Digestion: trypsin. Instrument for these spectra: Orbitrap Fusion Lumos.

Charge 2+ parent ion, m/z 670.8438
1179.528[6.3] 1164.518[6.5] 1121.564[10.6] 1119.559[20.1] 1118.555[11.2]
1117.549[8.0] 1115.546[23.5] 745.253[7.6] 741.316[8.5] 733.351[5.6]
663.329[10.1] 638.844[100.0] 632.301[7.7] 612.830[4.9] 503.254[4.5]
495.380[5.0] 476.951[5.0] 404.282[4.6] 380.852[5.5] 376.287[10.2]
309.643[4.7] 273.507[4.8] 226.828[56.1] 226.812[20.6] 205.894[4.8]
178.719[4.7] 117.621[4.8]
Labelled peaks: 503.254 (y4+) | 632.301 (y5+) | 733.351 (y6+) | 404.282 (b1+) | 376.287 (a1+) | 638.844 (parent-CH4SO++)
Top candidate: [TMTpro]-VGM[Oxidation]TEEQAR
Reliability: 90%
Calculated mass: 1339.6727 Da; Share of listed intensity explained: 36%; Backbone bonds with an ion: 4 of 8; Observed mass: 1339.673 Da